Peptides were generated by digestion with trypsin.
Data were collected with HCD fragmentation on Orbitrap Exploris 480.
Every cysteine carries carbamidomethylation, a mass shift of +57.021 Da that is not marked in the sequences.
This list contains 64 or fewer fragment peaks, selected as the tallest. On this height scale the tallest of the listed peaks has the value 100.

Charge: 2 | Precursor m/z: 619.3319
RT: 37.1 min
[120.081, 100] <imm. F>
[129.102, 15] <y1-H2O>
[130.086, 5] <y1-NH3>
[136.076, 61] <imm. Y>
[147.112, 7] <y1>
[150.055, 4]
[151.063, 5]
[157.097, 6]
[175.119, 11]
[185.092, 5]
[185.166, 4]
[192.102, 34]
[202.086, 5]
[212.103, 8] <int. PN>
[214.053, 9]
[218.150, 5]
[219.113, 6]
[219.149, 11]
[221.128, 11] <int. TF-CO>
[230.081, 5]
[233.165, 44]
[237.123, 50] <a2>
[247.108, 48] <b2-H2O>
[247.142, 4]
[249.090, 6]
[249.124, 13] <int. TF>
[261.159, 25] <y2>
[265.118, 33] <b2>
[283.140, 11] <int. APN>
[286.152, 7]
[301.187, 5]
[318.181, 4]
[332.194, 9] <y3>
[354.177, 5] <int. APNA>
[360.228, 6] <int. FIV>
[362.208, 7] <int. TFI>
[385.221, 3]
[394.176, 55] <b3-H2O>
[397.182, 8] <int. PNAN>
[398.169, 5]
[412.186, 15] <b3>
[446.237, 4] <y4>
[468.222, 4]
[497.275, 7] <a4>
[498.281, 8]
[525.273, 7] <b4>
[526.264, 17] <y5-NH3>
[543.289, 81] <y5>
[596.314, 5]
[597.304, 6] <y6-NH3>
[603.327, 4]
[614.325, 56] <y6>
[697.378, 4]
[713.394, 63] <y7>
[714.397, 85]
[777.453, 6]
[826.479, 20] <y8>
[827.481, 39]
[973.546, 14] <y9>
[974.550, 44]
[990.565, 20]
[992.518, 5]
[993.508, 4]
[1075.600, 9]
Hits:
1. YTFIVAPNANK - high
Modifications: none; Elemental formula: C58H88N14O16; Calculated monoisotopic mass: 1236.6503 Da; Cleavages seen: 9 of 10; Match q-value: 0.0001